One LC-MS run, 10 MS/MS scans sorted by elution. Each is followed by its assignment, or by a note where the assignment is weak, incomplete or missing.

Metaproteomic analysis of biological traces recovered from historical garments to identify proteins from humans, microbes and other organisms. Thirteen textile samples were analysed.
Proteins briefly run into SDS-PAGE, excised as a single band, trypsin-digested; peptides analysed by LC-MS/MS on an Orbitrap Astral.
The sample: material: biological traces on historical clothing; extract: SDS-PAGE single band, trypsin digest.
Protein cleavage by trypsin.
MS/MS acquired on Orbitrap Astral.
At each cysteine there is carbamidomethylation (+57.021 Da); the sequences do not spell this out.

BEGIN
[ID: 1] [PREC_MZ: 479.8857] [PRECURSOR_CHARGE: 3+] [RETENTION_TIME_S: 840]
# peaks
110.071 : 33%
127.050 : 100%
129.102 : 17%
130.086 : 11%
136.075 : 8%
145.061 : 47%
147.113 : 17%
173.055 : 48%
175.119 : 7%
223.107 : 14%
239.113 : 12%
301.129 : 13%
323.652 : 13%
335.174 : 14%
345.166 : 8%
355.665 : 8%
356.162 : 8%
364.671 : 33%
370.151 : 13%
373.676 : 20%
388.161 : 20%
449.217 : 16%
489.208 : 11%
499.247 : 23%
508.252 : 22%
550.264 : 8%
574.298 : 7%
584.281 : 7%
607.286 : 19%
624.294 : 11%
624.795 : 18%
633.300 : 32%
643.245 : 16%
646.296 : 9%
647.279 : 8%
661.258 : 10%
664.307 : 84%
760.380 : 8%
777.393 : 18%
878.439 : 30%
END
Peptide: GDSYHTIGGTNGMK
Est. probability: 99%
Precursor mass error: -0.1 ppm
Intensity explained: 71%
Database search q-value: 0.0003
Matched peaks:
147.113 → y_1 +K
335.174 → y_3 +GM
449.217 → y_4 +N
550.264 → y_5 +T
607.286 → y_6 +G
664.307 → y_7 +G
777.393 → y_8 +I
878.439 → y_9 +T
508.252 → y_10 2+ +H
633.300 → y_12 2+ +SY
173.055 → b_2 +GD
661.258 → b_6
129.102 → y_1-H2O
130.086 → y_1-NH3
646.296 → y_7-H2O
647.279 → y_7-NH3
323.652 → y_7-H2O 2+
499.247 → y_10-H2O 2+
624.294 → y_12-H2O 2+
643.245 → b_6-H2O
145.061 → a_2
239.113 → int HT
301.129 → int YH
370.151 → int SYH-H2O
388.161 → int SYH
489.208 → int SYHT
110.071 → imm. H
136.075 → imm. Y

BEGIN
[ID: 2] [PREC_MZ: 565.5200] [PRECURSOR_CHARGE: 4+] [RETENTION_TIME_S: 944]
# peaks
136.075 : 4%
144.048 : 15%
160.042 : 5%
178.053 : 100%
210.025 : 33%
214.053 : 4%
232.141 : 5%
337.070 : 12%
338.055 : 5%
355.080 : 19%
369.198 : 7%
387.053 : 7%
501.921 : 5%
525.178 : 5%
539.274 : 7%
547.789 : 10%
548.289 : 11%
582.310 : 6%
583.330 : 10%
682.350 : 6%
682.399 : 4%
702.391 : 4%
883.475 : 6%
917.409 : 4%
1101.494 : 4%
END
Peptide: TM(ox)NPDREYAAPNGGSVTLHGR
Est. probability: 90%
Precursor mass error: +0.5 ppm
Intensity explained: 23%
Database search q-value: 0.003
Matched peaks:
232.141 → y_2 +GR
369.198 → y_3 +H
583.330 → y_5 +TL
682.399 → y_6 +V
883.475 → y_9 +GGS
547.789 → y_11 2+ +PN
539.274 → y_11-NH3 2+
1101.494 → b_10-CH4SO
136.075 → imm. Y
548.289 → y_11 2+ M+1

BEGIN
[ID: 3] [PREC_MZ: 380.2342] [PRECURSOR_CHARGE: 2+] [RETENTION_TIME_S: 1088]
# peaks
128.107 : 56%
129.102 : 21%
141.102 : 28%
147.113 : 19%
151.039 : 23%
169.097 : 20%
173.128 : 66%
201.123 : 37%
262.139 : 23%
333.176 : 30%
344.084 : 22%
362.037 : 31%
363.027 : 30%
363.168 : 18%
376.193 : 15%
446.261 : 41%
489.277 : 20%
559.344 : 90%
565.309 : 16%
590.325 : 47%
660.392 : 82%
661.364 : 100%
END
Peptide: VTLLADK
Est. probability: 95%
Precursor mass error: +0.1 ppm
Intensity explained: 49%
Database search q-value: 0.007
Matched peaks:
147.113 → y_1 +K
262.139 → y_2 +D
333.176 → y_3 +A
446.261 → y_4 +L
559.344 → y_5 +L
660.392 → y_6 +T
201.123 → b_2 +VT
129.102 → y_1-H2O
173.128 → a_2

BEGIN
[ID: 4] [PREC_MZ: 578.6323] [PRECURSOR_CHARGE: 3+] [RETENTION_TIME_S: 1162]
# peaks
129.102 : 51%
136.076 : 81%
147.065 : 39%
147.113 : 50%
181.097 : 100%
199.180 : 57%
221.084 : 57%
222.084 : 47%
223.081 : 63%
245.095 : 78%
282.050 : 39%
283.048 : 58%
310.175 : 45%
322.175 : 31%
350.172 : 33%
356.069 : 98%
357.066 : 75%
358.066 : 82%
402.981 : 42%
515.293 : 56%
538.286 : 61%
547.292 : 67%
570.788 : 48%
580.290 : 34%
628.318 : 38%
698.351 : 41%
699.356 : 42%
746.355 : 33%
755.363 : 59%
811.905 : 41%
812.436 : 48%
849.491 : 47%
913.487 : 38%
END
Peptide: unidentified

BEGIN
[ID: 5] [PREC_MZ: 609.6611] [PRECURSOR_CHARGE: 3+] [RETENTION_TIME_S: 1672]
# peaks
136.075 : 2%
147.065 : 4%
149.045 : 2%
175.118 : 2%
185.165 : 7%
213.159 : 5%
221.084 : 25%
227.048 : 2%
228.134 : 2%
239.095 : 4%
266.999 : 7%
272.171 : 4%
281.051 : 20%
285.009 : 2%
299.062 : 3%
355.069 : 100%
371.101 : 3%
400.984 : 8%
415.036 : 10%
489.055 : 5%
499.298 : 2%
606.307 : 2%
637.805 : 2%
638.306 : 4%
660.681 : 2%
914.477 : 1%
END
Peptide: LVAVGLPSESM(ox)DLNIPR
Est. probability: 90%
Precursor mass error: +0.4 ppm
Intensity explained: 9%
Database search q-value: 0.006
Matched peaks:
175.118 → y_1 +R
272.171 → y_2 +P
499.298 → y_4 +NI
637.805 → y_11 2+
213.159 → b_2 +LV
185.165 → a_2

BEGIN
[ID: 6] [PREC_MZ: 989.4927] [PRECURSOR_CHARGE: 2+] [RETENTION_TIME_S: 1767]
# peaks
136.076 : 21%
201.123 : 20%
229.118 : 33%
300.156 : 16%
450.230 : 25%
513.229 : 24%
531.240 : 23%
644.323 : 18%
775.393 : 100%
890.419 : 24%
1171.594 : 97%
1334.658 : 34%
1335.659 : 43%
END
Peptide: DIASSGIYPAIDPLDSTSR
Est. probability: 90%
Precursor mass error: +0.9 ppm
Intensity explained: 100%
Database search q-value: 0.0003
Matched peaks:
450.230 → y_4
775.393 → y_7 +PLD
890.419 → y_8 +D
1171.594 → y_11 +PAI
1334.658 → y_12 +Y
229.118 → b_2 +DI
300.156 → b_3 +A
531.240 → b_6 +SSG
644.323 → b_7 +I
513.229 → b_6-H2O
201.123 → a_2
136.076 → imm. Y
1335.659 → y_12 M+1

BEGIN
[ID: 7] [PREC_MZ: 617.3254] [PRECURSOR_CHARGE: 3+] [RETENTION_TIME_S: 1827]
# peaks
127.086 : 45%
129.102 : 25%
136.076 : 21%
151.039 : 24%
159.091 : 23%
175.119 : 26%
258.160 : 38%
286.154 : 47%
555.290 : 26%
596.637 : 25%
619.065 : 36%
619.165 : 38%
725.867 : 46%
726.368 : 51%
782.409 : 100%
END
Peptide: none found

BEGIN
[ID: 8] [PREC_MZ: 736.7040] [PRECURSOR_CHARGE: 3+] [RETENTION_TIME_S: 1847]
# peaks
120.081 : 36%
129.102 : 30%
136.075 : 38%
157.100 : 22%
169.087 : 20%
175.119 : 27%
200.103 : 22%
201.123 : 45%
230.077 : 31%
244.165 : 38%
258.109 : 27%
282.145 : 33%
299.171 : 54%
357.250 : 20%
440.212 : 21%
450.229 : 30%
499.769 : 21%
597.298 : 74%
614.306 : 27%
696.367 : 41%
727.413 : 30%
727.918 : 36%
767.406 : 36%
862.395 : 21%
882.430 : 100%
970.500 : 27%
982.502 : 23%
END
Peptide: DNPIKGLTMEQVDAVFSSTR
Est. probability: 99%
Precursor mass error: +0.4 ppm
Intensity explained: 51%
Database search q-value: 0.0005
Matched peaks:
175.119 → y_1 +R
450.229 → y_4 +SST
597.298 → y_5 +F
696.367 → y_6 +V
767.406 → y_7 +A
882.430 → y_8 +D
230.077 → b_2 +DN
440.212 → b_4 +PI
970.500 → b_9
614.306 → b_11 2+ +EQ
258.109 → int EQ
120.081 → imm. F

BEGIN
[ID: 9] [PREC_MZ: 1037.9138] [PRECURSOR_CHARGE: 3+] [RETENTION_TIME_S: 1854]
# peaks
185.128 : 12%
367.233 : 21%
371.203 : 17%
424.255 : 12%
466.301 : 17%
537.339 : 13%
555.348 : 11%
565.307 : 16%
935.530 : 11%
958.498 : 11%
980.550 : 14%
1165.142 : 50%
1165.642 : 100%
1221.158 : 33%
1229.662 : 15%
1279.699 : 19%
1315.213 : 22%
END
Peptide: AILSVAVEPVSSPLITQTLAGEELKPSPHK
Est. probability: 60%
Matched peaks:
565.307 → y_5
935.530 → y_8 +ELK
1165.142 → y_22 2+
1229.662 → y_23 2+ +E
185.128 → b_2 +AI
555.348 → b_6
1221.158 → y_23-NH3 2+
367.233 → b_4-H2O
466.301 → b_5-H2O
537.339 → b_6-H2O
1165.642 → y_22 2+ M+1

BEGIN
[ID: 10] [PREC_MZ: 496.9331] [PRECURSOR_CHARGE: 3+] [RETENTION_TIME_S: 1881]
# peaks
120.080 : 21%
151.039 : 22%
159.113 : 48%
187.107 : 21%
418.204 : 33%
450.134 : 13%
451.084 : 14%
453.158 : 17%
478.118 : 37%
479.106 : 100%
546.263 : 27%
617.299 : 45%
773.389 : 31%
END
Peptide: SVLATLMGVAQGEGR
Est. probability: 60%
Runners-up: SVLATIMGVAQGEGR (25%)
Matched peaks (top candidate):
418.204 → y_4
546.263 → y_5 +Q
617.299 → y_6 +A
773.389 → y_8 +GV
187.107 → b_2 +SV
159.113 → a_2